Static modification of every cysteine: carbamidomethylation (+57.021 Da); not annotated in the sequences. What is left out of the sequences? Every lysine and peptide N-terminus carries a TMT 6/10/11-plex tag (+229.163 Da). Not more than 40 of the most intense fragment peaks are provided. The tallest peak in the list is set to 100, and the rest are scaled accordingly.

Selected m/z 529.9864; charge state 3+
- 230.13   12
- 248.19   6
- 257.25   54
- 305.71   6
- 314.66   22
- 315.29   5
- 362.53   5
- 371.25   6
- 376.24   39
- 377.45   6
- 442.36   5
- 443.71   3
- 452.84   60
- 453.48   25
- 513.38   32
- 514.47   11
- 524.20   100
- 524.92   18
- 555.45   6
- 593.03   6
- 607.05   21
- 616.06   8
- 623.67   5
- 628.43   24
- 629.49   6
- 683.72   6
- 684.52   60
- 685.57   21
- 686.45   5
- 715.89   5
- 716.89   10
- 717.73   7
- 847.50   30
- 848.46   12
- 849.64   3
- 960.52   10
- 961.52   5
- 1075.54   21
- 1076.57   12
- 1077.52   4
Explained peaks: 376.24 = y1; 513.38 = y2; 257.25 = y2(2+); 628.43 = y3; 314.66 = y3(2+); 371.25 = y4(2+); 452.84 = y5(2+); 623.67 = y8(2+); 442.36 = b2; 555.45 = b3; 684.52 = b4; 847.50 = b5; 960.52 = b6; 1075.54 = b7; 607.05 = b8(2+); 443.71 = y5-H2O(2+); 315.29 = a1; 524.20 = precursor-H2O(3+); 514.47 = y2 M+1; 629.49 = y3 M+1; 685.57 = b4 M+1; 848.46 = b5 M+1; 961.52 = b6 M+1; 1076.57 = b7 M+1
Leading candidate: IVLEYLDHK [99%]
PTMs: only the fixed ones | Molecular formula: C69[13C]8H124N14[15N]2O19 | Mass error: -4.0 ppm | Matched intensity: 81% | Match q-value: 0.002 | Protein match: Choline transporter-like protein (SLC44A5, A0A671UY88) | Location: 533-541 | Measured neutral mass: 1586.937 Da

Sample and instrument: Derived from Sparus aurata. Proteins were cut into peptides with trypsin. The data were collected using CID fragmentation. MS2 resolution: low (0.5 m/z tolerance).